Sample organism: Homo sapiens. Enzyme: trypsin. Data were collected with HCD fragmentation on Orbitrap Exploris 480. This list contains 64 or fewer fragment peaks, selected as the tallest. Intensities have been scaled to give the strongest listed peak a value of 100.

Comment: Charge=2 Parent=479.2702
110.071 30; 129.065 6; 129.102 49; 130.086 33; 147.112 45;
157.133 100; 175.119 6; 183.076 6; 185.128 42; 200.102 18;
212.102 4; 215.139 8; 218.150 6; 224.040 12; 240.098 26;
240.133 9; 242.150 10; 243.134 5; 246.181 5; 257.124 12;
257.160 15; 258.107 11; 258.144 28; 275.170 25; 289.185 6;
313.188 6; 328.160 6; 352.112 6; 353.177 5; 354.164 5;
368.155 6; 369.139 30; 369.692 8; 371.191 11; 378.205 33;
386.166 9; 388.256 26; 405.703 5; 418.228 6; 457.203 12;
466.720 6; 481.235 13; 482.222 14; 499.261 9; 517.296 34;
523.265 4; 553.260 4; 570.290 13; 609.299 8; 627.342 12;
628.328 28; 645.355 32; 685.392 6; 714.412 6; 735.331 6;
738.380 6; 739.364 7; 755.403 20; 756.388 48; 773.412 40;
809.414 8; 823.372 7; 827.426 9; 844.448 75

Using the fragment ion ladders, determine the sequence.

With a charge of 2+, the precursor at m/z 479.2702 amounts to 956.526 Da as a neutral molecule.

y ladder, read from the C-terminal end, beginning with water plus a proton (19.018):
y1 147.112: +128.094 = K
y2 275.170: +128.058 = Q
y3 388.256: +113.086 = L/I
y4 517.296: +129.040 = E
y5 645.355: +128.059 = Q
y6 773.412: +128.057 = Q
y7 844.448: +71.036 = A
Last y ion to whole peptide (MH+): 113.09 = L/I

Take a proton (1.007) as the start and read the b series from the N-terminus:
b2 185.128: +184.121 = possibly A + L/I (order not shown)
b3 313.188: +128.060 = Q
b5 570.290: +257.102 = possibly A + W, or E + Q (order not shown)
From the last b ion to the whole peptide (MH+ - H2O): 369.23 = residues not identified by this step

Peptide: LAQQELQK | calculated mass: 956.529 Da. Telling L from I takes more than these masses.

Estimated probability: 99%
Identified fragments: 129.102 y1-H2O; 130.086 y1-NH3; 147.112 y1; 157.133 a2; 185.128 b2; 200.102 internal AQ; 215.139 internal EL-CO; 240.098 internal QE-H2O; 242.150 internal LQ; 243.134 internal EL; 257.124 internal QQ; 257.160 y2-H2O; 258.107 internal QE; 258.144 y2-NH3; 275.170 y2; 313.188 b3; 328.160 internal AQQ; 368.155 internal QQE-H2O; 371.191 internal QEL; 378.205 y6-H2O 2+; 386.166 internal QQE; 388.256 y3; 457.203 internal AQQE; 517.296 y4; 553.260 b5-NH3; 570.290 b5; 627.342 y5-H2O; 628.328 y5-NH3; 645.355 y5; 755.403 y6-H2O; 756.388 y6-NH3; 773.412 y6; 827.426 y7-NH3; 844.448 y7